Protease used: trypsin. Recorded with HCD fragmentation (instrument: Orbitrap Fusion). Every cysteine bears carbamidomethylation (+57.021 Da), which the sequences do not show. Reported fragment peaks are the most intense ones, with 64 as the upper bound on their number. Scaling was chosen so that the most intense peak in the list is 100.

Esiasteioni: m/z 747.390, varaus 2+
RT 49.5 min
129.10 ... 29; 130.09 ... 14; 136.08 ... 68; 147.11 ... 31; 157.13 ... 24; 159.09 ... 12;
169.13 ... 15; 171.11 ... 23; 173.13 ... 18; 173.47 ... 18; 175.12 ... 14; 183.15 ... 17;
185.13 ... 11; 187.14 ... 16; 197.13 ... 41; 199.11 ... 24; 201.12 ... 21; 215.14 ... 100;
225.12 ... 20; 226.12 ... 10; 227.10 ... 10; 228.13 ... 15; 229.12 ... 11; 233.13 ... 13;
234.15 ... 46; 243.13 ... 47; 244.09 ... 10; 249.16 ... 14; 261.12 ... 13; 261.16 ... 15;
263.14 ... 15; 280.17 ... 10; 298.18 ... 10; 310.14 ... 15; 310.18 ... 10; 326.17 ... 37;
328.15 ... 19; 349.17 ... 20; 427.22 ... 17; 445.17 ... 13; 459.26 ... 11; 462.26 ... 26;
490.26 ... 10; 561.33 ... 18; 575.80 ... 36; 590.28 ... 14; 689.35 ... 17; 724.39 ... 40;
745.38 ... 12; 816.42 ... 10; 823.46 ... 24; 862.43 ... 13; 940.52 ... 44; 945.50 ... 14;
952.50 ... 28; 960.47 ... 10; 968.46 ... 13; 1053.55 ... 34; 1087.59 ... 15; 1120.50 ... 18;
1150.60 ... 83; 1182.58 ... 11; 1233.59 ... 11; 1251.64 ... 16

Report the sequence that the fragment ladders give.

The precursor's neutral mass is 1492.765 Da, given m/z 747.390 and charge 2+.

y series | from C-terminus | start H2O + H+ (19.018):
y1 147.11: +128.09 = K
y2 234.15: +87.04 = S
y3 349.17: +115.02 = D
y4 462.26: +113.09 = L/I
y5 561.33: +99.07 = V
y6 724.39: +163.06 = Y
y7 823.46: +99.07 = V
y8 952.50: +129.04 = E
y9 1053.55: +101.05 = T
y10 1150.60: +97.05 = P
y11 1251.64: +101.04 = T
From the final y ion to the full peptide (MH+): 242.13 = a gap that fits E + L/I, or K + N (order open)

Putting the steps together: [242.13]TPTEVYVLDSK. This is not a full sequence. L = Leu or Ile.

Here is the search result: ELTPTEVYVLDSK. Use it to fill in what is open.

242.13 Da is EL, whose residues add up to 242.127.
Peptide mass: 1492.766 Da (calculated).

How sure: 99%
Annotation:
215.14  a2
1150.60  y10
136.08  immonium Y
243.13  b2
234.15  y2
724.39  y6
326.17  b3-H2O
575.80  y10^2+
1053.55  y9
147.11  y1
129.10  y1-H2O
952.50  y8
462.26  y4
199.11  internal-TP
823.46  y7
171.11  internal-TP-CO
201.12  internal-EV-CO
225.12  b2-H2O
349.17  y3
328.15  internal-PTE
561.33  y5
689.35  internal-PTEVYV
427.22  internal-PTEV
1251.64  y11
263.14  internal-VY
310.14  internal-PTE-H2O
130.09  y1-NH3
590.28  internal-PTEVY
229.12  internal-EV